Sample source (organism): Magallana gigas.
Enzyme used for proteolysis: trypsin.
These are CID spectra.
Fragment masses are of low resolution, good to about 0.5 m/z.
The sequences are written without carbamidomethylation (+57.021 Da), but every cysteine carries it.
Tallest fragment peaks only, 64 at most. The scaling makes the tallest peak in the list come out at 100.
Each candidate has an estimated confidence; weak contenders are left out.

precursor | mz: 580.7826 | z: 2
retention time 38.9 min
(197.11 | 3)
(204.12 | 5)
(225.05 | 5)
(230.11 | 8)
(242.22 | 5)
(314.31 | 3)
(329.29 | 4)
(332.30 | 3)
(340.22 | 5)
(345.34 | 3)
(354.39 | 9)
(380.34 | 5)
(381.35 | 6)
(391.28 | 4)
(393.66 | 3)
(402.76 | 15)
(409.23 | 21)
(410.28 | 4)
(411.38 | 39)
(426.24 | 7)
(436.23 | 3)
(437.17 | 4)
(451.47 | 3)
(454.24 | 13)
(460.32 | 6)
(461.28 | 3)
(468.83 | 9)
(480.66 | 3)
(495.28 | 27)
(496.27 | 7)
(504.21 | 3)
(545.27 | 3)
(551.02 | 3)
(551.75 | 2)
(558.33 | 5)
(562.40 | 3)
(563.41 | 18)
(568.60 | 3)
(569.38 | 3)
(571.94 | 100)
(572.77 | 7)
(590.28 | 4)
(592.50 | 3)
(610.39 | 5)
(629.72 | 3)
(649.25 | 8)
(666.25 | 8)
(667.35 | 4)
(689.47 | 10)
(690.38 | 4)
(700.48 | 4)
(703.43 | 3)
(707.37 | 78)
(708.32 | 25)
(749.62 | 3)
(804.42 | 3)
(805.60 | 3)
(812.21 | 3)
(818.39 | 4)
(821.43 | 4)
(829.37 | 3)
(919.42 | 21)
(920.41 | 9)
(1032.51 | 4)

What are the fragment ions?
a2 197.11, y2 204.12, b2 225.05, y3-H2O 314.31, y3 332.30, b3 340.22, y6²⁺ 354.39, y7²⁺ 411.38, a4 426.24, b4-H2O 436.23, b4-NH3 437.17, b4 454.24, y8²⁺ 468.83, y4 495.28, y4 isotope 496.27, prec-H2O²⁺ 571.94, y5 610.39, b6-NH3 649.25, b6 666.25, b6 isotope 667.35, y6-H2O 689.47, y6 707.37, y6 isotope 708.32, y7-NH3 804.42, y7 821.43, b7 829.37, y8-NH3 919.42, y8-NH3 isotope 920.41, y9-NH3 1032.51

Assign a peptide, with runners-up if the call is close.
- (-17.03)-QIDNPDYKGK (near certain)